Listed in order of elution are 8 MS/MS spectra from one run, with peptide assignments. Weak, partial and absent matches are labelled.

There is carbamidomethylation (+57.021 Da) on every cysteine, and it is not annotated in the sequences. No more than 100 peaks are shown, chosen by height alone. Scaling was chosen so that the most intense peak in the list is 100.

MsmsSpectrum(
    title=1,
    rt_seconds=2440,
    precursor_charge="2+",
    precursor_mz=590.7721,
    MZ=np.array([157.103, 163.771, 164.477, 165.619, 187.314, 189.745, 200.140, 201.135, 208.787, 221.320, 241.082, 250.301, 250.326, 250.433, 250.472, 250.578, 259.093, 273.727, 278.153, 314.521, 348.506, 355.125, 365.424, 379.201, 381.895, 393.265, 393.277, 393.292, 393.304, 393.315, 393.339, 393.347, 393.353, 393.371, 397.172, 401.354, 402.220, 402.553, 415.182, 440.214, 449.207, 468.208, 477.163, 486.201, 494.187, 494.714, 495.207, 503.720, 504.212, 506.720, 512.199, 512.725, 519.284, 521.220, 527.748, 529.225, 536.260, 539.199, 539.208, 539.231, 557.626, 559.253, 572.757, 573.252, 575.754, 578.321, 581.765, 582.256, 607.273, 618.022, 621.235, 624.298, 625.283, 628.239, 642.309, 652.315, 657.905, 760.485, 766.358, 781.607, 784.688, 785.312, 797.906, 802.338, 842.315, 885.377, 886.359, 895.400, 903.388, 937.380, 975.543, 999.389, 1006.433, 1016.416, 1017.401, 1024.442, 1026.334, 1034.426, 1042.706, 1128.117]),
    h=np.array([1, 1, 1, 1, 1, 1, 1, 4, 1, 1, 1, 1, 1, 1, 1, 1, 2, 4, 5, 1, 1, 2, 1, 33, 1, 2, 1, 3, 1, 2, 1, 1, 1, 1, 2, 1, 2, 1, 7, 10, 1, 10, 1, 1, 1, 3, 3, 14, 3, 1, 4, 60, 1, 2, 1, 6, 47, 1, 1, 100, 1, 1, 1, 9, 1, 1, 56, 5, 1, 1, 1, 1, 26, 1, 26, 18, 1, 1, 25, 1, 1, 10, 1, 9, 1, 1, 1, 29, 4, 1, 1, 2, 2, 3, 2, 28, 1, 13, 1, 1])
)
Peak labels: none made
ID: not identified

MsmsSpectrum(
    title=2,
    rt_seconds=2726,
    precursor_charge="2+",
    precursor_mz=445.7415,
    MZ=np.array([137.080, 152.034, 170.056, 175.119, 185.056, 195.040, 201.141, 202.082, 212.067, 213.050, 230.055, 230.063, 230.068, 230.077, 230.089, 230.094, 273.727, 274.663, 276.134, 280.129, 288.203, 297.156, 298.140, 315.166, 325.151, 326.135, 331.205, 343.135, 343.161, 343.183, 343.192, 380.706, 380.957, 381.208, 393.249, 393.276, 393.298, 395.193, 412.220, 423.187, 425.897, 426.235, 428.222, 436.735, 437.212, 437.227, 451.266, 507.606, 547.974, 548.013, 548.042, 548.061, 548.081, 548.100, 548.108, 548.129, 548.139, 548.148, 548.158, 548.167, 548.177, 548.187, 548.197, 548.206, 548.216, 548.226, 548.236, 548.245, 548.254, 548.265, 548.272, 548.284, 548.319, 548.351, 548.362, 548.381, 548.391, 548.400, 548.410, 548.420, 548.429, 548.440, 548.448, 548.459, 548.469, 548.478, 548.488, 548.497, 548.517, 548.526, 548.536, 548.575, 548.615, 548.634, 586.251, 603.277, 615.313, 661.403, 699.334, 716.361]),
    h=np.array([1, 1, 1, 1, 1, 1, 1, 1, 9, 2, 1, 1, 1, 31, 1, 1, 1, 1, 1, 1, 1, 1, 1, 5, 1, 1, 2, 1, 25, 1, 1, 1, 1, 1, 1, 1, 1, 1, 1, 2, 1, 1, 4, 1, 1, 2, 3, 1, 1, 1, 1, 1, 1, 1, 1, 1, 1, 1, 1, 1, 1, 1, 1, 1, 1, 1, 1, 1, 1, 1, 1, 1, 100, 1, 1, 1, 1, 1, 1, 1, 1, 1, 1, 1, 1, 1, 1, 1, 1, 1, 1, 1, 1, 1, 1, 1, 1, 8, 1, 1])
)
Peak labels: 175.119: y_1; 288.203: y_2; 451.266: y_3; 548.319: y_4; 274.663: y_4(2+); 661.403: y_5; 331.205: y_5(2+); 230.077: b_2; 343.161: b_3; 603.277: b_5; 716.361: b_6; 212.067: b_2-H2O; 213.050: b_2-NH3; 325.151: b_3-H2O; 326.135: b_3-NH3; 423.187: b_4-NH3; 586.251: b_5-NH3; 699.334: b_6-NH3; 202.082: a_2; 315.166: a_3; 436.735: precursor-H2O(2+); 437.227: precursor-NH3(2+)
ID: DNIPYLR 95%
Theoretical neutral mass: 889.4658 Da; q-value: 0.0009; Protein: Low-density lipoprotein receptor-related protein 2 (Lrp2, A2ARV4); Taxon: Mus musculus; Order not fixed by the main ion series: D1-N2

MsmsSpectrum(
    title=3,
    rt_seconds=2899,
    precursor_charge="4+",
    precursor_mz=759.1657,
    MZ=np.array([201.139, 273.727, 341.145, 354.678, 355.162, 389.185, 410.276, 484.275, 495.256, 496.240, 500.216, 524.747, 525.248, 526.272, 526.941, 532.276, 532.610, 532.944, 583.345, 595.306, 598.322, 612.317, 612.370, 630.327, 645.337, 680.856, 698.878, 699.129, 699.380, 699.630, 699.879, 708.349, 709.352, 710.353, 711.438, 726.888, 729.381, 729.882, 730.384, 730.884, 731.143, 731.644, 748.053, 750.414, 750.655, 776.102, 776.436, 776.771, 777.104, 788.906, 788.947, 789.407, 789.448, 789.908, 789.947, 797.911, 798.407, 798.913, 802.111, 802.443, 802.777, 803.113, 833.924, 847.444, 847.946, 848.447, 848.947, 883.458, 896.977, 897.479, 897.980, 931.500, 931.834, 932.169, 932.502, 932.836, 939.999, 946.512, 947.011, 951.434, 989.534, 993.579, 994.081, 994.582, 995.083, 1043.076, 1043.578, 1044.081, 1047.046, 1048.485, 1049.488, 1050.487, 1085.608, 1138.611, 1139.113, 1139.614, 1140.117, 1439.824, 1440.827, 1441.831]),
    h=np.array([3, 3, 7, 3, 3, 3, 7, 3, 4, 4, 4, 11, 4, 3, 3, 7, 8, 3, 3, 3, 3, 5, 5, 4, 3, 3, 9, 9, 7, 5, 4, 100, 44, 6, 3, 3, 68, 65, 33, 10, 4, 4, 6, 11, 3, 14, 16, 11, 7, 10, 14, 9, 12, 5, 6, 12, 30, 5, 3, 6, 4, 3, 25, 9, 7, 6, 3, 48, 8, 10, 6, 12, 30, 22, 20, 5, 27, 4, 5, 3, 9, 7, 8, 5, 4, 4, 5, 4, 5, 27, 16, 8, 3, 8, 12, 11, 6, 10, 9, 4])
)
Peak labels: 708.349: y_5; 354.678: y_5(2+); 951.434: y_8; 1048.485: y_9; 524.747: y_9(2+); 680.856: y_12(2+); 729.381: y_13(2+); 797.911: y_14(2+); 532.276: y_14(3+); 847.444: y_15(2+); 896.977: y_16(2+); 598.322: y_16(3+); 946.512: y_17(2+); 1138.611: y_21(2+); 802.111: y_22(3+); 931.500: y_26(3+); 698.878: y_26(4+); 630.327: b_6; 1439.824: b_14; 788.947: b_15(2+); 993.579: b_19(2+); 776.102: b_23(3+); 788.906: y_14-H2O(2+); 500.216: b_5-NH3; 612.317: b_6-H2O; 341.145: internal PGAD; 389.185: internal GSML; 410.276: internal PLAK; 484.275: internal PSSLV; 583.345: internal PSSLVV; 525.248: y_9(2+) 13C; 532.610: y_14(3+) 13C; 532.944: y_14(3+) 13C2; 699.129: y_26(4+) 13C; 699.380: y_26(4+) 13C2; 699.630: y_26(4+) 13C3; 709.352: y_5 13C; 710.353: y_5 13C2; 729.882: y_13(2+) 13C; 730.384: y_13(2+) 13C2; 730.884: y_13(2+) 13C3; 776.436: b_23(3+) 13C; 776.771: b_23(3+) 13C2; 777.104: b_23(3+) 13C3; 789.407: y_14-H2O(2+) 13C; 789.448: b_15(2+) 13C; 789.908: y_14-H2O(2+) 13C2; 789.947: b_15(2+) 13C2; 802.443: y_22(3+) 13C; 802.777: y_22(3+) 13C2; 803.113: y_22(3+) 13C3; 847.946: y_15(2+) 13C; 848.447: y_15(2+) 13C2; 848.947: y_15(2+) 13C3; 897.479: y_16(2+) 13C; 897.980: y_16(2+) 13C2; 931.834: y_26(3+) 13C; 932.169: y_26(3+) 13C2; 932.502: y_26(3+) 13C3; 947.011: y_17(2+) 13C; 994.081: b_19(2+) 13C; 994.582: b_19(2+) 13C2; 995.083: b_19(2+) 13C3; 1049.488: y_9 13C; 1050.487: y_9 13C2; 1139.113: y_21(2+) 13C; 1139.614: y_21(2+) 13C2; 1140.117: y_21(2+) 13C3; 1440.827: b_14 13C; 1441.831: b_14 13C2
ID: LQGSMLKPSSLVVVHPLAKPGADPCLYR 98%
Theoretical neutral mass: 3032.6304 Da; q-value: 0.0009; Protein: Pro-epidermal growth factor (Egf, P01132); Taxon: Mus musculus; Order not fixed by the main ion series: L1-Q2, G3-L6, P8-L11, L17-K19, G21-D23, P24-R28

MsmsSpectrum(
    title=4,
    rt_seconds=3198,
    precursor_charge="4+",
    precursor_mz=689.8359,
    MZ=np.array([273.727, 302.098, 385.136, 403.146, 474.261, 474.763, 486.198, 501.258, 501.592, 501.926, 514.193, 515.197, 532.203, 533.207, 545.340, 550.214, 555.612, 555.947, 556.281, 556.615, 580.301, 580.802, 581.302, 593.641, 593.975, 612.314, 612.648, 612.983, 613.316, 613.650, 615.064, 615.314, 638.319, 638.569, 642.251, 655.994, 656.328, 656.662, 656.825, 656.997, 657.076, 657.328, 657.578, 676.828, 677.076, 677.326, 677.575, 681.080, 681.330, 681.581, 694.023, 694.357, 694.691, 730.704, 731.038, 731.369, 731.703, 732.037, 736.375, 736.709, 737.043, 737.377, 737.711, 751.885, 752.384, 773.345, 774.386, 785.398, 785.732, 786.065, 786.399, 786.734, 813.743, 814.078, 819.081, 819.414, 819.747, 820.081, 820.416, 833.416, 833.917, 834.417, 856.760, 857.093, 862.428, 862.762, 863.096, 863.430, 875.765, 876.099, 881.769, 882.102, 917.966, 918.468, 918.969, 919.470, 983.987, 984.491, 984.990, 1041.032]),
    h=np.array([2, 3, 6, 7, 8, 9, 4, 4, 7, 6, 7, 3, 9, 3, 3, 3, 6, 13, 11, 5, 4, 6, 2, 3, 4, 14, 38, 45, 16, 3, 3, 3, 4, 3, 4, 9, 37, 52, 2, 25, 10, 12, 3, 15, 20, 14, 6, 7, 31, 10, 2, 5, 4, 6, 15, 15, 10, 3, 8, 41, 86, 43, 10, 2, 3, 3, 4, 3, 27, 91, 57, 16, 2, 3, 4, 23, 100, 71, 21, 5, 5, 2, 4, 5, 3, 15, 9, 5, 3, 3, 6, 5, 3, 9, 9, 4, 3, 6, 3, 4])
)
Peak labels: 545.340: y_4; 474.261: y_8(2+); 580.301: y_10(2+); 501.258: y_13(3+); 555.612: y_14(3+); 917.966: y_16(2+); 612.314: y_16(3+); 655.994: y_17(3+); 736.375: y_19(3+); 785.398: y_20(3+); 819.081: y_21(3+); 302.098: b_3; 403.146: b_4; 550.214: b_5; 385.136: b_4-H2O; 532.203: b_5-H2O; 773.345: b_7-H2O; 501.592: y_13(3+) 13C; 501.926: y_13(3+) 13C2; 533.207: b_5-H2O 13C
ID: DGETFQLMGLYGREPDLSSDIKER 90%
Theoretical neutral mass: 2755.3123 Da; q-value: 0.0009; Order not fixed by the main ion series: D1-E3, Q6-L7, G9-L10, G12-E14, P15-D16, L17-D20, I21-R24

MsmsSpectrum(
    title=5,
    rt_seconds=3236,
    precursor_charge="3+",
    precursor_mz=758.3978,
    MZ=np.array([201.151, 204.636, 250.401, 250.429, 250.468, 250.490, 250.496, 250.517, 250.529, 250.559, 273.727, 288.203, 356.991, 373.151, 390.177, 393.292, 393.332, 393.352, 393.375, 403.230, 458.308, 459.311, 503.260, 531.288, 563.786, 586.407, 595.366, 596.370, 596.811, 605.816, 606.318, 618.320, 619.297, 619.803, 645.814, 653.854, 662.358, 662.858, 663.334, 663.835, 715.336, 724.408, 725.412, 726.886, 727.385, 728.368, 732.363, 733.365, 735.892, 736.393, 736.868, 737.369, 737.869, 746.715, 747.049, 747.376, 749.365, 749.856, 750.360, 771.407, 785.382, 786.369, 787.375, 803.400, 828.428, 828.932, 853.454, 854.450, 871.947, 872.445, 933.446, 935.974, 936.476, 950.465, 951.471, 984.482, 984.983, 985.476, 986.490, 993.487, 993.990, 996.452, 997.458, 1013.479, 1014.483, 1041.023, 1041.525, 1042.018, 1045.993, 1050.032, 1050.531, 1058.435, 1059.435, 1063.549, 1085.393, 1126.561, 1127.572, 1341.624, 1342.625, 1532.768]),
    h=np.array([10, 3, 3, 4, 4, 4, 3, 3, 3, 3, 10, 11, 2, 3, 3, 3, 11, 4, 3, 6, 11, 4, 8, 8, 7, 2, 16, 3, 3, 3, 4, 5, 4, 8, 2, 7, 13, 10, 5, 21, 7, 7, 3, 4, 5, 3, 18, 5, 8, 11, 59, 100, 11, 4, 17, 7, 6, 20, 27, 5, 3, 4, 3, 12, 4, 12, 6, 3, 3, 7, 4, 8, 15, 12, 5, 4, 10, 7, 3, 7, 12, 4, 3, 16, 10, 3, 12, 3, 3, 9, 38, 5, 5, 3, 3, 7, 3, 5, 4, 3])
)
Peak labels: 288.203: y_2; 403.230: y_3; 531.288: y_4; 618.320: y_5; 732.363: y_6; 803.400: y_7; 950.465: y_8; 1063.549: y_9; 605.816: b_12(2+); 662.358: b_13(2+); 735.892: b_14(2+); 771.407: b_15(2+); 828.428: b_16(2+); 871.947: b_17(2+); 935.974: b_18(2+); 993.487: b_19(2+); 1050.032: b_20(2+); 715.336: y_6-NH3; 785.382: y_7-H2O; 786.369: y_7-NH3; 933.446: y_8-NH3; 596.811: b_12-H2O(2+); 726.886: b_14-H2O(2+); 984.482: b_19-H2O(2+); 984.983: b_19-NH3(2+); 1041.023: b_20-H2O(2+); 1041.525: b_20-NH3(2+); 606.318: b_12(2+) 13C; 662.858: b_13(2+) 13C; 727.385: b_14-H2O(2+) 13C; 733.365: y_6 13C; 736.393: b_14(2+) 13C; 787.375: y_7-NH3 13C; 936.476: b_18(2+) 13C; 951.471: y_8 13C; 993.990: b_19(2+) 13C; 1042.018: b_20-NH3(2+) 13C
ID: KSCAASGPQPLLLFANSQDIR 90%
Theoretical neutral mass: 2272.1634 Da; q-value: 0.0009; Protein: Pro-epidermal growth factor (Egf, P01132); Taxon: Mus musculus; Order not fixed by the main ion series: K1-L12

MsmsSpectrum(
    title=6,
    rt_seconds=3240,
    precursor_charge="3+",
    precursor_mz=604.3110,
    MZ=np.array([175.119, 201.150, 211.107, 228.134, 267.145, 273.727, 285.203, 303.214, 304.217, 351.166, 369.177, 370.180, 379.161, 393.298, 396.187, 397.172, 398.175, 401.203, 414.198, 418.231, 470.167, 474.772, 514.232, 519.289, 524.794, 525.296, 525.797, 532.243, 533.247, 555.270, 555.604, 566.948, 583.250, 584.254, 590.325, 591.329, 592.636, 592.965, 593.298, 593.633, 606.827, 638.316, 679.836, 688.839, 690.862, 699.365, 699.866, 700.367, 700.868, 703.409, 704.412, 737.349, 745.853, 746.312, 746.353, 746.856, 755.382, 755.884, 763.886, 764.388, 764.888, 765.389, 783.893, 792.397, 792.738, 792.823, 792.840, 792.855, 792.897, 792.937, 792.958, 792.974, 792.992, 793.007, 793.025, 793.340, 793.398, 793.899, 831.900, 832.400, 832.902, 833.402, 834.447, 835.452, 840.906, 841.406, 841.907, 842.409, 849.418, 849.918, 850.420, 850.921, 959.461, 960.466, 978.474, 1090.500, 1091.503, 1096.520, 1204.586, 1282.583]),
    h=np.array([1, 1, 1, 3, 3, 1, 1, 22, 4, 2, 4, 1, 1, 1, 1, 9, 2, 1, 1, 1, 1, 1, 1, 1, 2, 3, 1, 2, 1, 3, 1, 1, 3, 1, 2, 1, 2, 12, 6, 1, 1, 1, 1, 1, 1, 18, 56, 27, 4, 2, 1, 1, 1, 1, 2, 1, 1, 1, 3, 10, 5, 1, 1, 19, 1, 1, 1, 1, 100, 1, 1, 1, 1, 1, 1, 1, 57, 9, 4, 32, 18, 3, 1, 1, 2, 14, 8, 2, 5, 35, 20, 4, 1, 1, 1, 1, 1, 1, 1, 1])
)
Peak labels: 175.119: y_1; 303.214: y_2; 519.289: y_4; 590.325: y_5; 703.409: y_6; 834.447: y_7; 524.794: y_9(2+); 699.365: y_11(2+); 763.886: y_12(2+); 792.397: y_13(2+); 849.418: y_14(2+); 228.134: b_2; 414.198: b_4; 285.203: y_2-H2O; 840.906: y_14-NH3(2+); 211.107: b_2-NH3; 267.145: b_3-H2O; 396.187: b_4-H2O; 397.172: b_4-NH3; 583.250: b_5-NH3; 746.312: b_6-NH3; 959.461: b_8-H2O; 1090.500: b_9-H2O; 401.203: internal LATD; 304.217: y_2 13C; 398.175: b_4-NH3 13C; 525.296: y_9(2+) 13C; 525.797: y_9(2+) 13C2; 584.254: b_5-NH3 13C; 591.329: y_5 13C; 704.412: y_6 13C; 960.466: b_8-H2O 13C
ID: INGEWYTIMLATDKR 99%
Theoretical neutral mass: 1809.9084 Da; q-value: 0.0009; Protein: Major urinary protein 20 (Mup20, Q5FW60); Taxon: Mus musculus; Order not fixed by the main ion series: W5-Y6, T7-I8, T12-D13

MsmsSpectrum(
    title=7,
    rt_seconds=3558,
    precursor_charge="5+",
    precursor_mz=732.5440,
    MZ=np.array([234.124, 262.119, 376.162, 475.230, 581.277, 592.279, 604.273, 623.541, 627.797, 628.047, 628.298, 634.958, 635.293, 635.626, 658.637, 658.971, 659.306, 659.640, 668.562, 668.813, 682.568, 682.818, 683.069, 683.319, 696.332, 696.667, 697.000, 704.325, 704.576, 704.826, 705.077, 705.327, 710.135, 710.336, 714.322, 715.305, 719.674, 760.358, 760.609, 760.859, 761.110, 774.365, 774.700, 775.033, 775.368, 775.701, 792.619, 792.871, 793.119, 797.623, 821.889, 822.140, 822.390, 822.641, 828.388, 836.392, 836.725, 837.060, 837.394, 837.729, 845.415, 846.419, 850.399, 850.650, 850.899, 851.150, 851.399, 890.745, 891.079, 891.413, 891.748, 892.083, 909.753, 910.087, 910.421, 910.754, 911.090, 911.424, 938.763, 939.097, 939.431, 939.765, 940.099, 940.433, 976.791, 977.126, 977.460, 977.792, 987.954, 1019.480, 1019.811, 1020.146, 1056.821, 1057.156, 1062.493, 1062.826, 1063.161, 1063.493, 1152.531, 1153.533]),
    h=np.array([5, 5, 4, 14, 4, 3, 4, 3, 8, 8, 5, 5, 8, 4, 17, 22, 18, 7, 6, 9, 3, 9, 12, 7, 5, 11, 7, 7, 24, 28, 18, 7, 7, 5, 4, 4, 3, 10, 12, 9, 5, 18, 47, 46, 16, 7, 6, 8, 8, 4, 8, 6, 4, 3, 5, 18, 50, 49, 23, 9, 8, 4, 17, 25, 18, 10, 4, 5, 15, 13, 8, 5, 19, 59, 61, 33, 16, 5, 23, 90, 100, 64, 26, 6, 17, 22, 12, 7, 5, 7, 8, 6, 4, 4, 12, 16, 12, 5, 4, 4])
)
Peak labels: 634.958: y_16(3+); 658.637: y_17(3+); 696.332: y_18(3+); 774.365: y_20(3+); 836.392: y_21(3+); 890.745: y_22(3+); 909.753: y_23(3+); 938.763: y_24(3+); 262.119: b_2; 376.162: b_3; 475.230: b_4; 604.273: b_5; 845.415: b_7; 1152.531: b_10; 714.322: b_6-H2O; 715.305: b_6-NH3; 828.388: b_7-NH3; 234.124: a_2; 635.293: y_16(3+) 13C; 635.626: y_16(3+) 13C2; 658.971: y_17(3+) 13C; 659.306: y_17(3+) 13C2; 659.640: y_17(3+) 13C3; 696.667: y_18(3+) 13C; 697.000: y_18(3+) 13C2; 774.700: y_20(3+) 13C; 775.033: y_20(3+) 13C2; 775.368: y_20(3+) 13C3; 836.725: y_21(3+) 13C; 837.060: y_21(3+) 13C2; 837.394: y_21(3+) 13C3; 846.419: b_7 13C; 891.079: y_22(3+) 13C; 891.413: y_22(3+) 13C2; 891.748: y_22(3+) 13C3; 910.087: y_23(3+) 13C; 910.421: y_23(3+) 13C2; 910.754: y_23(3+) 13C3; 1153.533: b_10 13C
ID: NFNVEQISGYWFSIAEASDEREKIEEHGSMR 99%
Theoretical neutral mass: 3657.6794 Da; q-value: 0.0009; Protein: Major urinary protein 21 (Mup21, Q80YX8); Taxon: Mus musculus; Order not fixed by the main ion series: N1-F2, Q6-I7, F12-S13, E16-R31

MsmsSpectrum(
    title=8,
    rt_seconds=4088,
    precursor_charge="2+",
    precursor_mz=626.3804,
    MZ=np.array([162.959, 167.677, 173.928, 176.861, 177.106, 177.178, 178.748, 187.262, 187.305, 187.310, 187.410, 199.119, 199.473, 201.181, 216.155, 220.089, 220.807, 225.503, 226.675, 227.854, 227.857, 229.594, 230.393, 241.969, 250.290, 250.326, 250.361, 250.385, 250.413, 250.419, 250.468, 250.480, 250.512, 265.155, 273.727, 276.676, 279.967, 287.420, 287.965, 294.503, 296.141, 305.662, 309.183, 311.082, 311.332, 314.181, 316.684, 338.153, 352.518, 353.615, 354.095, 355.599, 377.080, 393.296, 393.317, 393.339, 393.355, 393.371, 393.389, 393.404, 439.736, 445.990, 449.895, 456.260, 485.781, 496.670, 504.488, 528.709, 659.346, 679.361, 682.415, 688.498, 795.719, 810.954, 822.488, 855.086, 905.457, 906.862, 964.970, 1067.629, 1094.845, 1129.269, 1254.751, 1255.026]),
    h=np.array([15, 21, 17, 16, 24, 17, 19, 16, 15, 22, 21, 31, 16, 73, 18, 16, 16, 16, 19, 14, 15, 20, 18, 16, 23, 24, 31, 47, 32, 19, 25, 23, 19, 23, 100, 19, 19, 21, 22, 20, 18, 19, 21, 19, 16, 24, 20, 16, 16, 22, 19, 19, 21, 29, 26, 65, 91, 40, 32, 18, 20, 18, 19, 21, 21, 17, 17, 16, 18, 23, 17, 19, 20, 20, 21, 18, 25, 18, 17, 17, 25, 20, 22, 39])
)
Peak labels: none made
ID: no reliable match

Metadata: Biological source: Mus musculus. Recorded for this sample: genotype: humanized sickle cell disease (Townes); material: urinary exosomes. Proteolysis was carried out with trypsin. Peptides were fragmented with CID and the spectra were recorded on LTQ Orbitrap.